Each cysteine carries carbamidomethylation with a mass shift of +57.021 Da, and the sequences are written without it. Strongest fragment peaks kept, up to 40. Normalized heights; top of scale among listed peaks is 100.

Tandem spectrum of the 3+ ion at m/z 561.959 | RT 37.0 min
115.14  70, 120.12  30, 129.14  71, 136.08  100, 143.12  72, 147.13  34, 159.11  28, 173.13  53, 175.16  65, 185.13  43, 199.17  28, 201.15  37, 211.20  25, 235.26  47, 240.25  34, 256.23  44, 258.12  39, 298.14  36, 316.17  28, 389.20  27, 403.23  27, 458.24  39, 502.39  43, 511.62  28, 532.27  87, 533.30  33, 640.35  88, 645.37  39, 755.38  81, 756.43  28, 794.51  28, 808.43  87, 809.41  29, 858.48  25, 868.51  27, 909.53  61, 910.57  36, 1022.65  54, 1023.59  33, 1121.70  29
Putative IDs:
1. AAEQYVIDEYNKLK [near certain]
Chemical formula: C76H118N18O25; Calculated mass: 1682.8516 Da; Intensity explained: 39%; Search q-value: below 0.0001
Matched peaks:
- Imm-Y, 136.08
- b2, 143.12
- y1-H2O, 129.14
- a2, 115.14
- y7, 909.53
- y8, 1022.65
- y4, 502.39
- b6-NH3, 645.37
- y7+i, 910.57
- y1, 147.13
- y8+i, 1023.59
- y9, 1121.70
- y8^2, 511.62
- y6, 794.51

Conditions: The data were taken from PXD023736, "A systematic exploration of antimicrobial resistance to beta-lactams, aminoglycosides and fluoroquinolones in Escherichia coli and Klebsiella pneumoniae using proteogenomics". Species sampled: Escherichia coli. Sample details: material: cell pellet; medium: Mueller-Hinton II broth; time: overnight culture. Proteolysis was carried out with trypsin. Spectra from Orbitrap Fusion Lumos, fragmentation method HCD. Fragments were measured at unit resolution, so match them within 0.5 m/z.